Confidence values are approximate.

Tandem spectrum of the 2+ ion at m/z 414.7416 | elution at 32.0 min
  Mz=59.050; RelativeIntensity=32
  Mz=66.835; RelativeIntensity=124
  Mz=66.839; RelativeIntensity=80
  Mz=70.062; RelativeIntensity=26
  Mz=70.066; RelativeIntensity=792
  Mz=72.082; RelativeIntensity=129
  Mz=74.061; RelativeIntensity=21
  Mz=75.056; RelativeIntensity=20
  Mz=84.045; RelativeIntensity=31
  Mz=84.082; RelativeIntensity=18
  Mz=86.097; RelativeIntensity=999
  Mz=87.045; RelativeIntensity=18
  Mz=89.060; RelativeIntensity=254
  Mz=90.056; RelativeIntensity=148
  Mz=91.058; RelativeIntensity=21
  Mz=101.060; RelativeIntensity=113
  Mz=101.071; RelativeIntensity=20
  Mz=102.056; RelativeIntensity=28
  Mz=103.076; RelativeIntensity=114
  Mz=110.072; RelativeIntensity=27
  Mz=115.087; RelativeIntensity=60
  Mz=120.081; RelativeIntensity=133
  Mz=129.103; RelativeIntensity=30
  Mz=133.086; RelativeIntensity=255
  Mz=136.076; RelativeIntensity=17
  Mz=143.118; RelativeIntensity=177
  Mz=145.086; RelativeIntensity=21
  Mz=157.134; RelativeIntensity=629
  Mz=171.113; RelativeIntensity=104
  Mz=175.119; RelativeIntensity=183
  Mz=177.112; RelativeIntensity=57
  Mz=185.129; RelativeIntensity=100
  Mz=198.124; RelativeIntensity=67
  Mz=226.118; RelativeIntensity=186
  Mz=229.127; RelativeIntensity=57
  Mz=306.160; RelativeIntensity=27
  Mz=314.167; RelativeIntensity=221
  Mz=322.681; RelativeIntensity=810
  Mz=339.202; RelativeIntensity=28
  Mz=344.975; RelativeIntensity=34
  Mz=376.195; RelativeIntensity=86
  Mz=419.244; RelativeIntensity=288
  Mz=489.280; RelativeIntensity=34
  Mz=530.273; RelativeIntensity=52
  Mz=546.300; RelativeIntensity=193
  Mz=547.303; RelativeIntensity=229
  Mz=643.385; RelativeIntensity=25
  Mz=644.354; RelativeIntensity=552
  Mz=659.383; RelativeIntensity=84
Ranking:
1. ALPQLMR [confident, 98%]
Calculated mass: 827.4687 Da; Mass error: -0.1 ppm; Share of listed intensity explained: 67%; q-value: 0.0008; Taxon: Myxococcus xanthus; Neutral mass: 827.469 Da
Fragment ions:
175.119,y1
306.160,y2
419.244,y3
547.303,y4
644.354,y5
322.681,y5^2
185.129,b2
530.273,y4-NH3
314.167,y5-NH3^2
157.134,a2
198.124,internal PQ-CO
226.118,internal PQ
339.202,internal LPQ
70.066,imm(P)
84.045,imm(Q-NH3)
86.097,imm(L/I)
101.071,imm(Q)

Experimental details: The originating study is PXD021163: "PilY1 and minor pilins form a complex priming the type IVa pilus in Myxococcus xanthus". Material from Myxococcus xanthus DK 1622 was analysed. Conditions of this sample: strain: DK1622 derivative. Proteins were subjected to digestion with trypsin. The mass spectrometer was Q Exactive.